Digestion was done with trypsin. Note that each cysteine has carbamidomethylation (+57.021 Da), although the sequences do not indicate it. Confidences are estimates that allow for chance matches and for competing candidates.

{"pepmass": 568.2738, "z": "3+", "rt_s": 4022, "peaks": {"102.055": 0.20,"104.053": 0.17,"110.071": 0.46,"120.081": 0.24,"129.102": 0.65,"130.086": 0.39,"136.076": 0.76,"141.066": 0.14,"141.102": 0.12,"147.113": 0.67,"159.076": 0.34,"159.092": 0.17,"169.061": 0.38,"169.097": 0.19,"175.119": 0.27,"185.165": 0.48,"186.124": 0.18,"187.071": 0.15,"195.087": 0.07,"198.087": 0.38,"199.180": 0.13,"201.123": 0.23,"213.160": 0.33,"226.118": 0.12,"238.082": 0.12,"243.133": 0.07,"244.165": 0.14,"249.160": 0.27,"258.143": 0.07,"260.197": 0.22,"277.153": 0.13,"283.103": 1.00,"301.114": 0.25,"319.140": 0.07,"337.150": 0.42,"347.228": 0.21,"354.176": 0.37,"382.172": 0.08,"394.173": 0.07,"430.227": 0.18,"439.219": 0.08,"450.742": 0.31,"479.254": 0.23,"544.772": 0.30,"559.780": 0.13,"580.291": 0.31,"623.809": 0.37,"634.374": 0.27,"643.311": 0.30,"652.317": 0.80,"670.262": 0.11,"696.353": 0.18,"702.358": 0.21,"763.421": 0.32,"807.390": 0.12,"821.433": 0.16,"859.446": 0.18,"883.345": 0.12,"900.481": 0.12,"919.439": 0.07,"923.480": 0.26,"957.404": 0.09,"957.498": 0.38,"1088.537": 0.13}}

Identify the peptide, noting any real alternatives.
EGNVGSAMGHESSLSLK
Match probability: 99%

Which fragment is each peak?
a1 at 102.055; imm. M at 104.053; imm. H at 110.071; y1-H2O at 129.102; y1-NH3 at 130.086; y1 at 147.113; a2 at 159.076; b2-H2O at 169.061; b2 at 187.071; internal GH at 195.087; internal SL at 201.123; y2 at 260.197; b3-H2O at 283.103; b3 at 301.114; y3 at 347.228; b4-H2O at 382.172; y8^2 at 450.742; y9^2 at 479.254; y10^2 at 544.772; y11^2 at 580.291; y12^2 at 623.809; y6 at 634.374; y13-H2O^2 at 643.311; y13^2 at 652.317; y7 at 763.421; y8 at 900.481; y9 at 957.498; y10 at 1088.537

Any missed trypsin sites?
It has none.

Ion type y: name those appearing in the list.
y1, y2, y3, y6, y7, y8, y9, y10, y11, y12 and y13.

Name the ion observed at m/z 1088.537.
The peak at m/z 1088.537 comes from y10, that is, the last 10 residues (MGHESSLSLK), charge 1+.